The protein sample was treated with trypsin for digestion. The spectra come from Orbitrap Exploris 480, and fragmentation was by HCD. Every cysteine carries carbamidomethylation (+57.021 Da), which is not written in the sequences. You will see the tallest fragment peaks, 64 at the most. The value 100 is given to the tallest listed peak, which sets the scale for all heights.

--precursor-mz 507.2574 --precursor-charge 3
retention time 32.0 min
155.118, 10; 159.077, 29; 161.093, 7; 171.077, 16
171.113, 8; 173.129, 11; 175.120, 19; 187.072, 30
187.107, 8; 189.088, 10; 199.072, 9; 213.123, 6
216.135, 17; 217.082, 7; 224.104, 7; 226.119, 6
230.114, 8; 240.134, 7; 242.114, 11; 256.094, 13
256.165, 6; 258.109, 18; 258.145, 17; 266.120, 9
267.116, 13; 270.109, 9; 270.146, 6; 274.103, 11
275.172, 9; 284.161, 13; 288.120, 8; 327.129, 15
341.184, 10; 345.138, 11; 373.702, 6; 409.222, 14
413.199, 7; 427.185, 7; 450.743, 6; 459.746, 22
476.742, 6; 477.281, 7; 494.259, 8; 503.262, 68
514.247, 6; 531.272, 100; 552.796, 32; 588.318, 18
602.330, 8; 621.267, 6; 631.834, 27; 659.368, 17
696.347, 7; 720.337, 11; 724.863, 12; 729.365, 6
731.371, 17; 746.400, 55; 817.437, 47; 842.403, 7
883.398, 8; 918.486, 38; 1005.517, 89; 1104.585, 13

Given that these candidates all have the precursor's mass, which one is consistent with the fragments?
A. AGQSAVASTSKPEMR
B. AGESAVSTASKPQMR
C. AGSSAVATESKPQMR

Best fit: B
Match counts for b and y ions: 3 for A, 19 for B and 7 for C.

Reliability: 0.99
Matched peaks: {"175.120": "y1", "531.272": "y4", "659.368": "y5", "746.400": "y6", "373.702": "y6^2+", "817.437": "y7", "409.222": "y7^2+", "918.486": "y8", "459.746": "y8^2+", "1005.517": "y9", "503.262": "y9^2+", "1104.585": "y10", "552.796": "y10^2+", "588.318": "y11^2+", "631.834": "y12^2+", "696.347": "y13^2+", "724.863": "y14^2+", "258.109": "b3", "345.138": "b4", "514.247": "y4-NH3", "450.743": "y8-H2O^2+", "494.259": "y9-H2O^2+", "327.129": "b4-H2O", "230.114": "a3", "159.077": "internal SA", "161.093": "internal ST-CO", "171.077": "internal ST-H2O", "171.113": "internal AV", "187.072": "internal GE", "187.107": "internal VS", "189.088": "internal ST", "199.072": "internal ES-H2O", "216.135": "internal SK", "217.082": "internal ES", "226.119": "internal PQ", "240.134": "internal SAV-H2O", "256.094": "internal GES-H2O", "258.145": "internal SAV", "270.109": "internal ESA-H2O", "274.103": "internal GES", "288.120": "internal ESA"}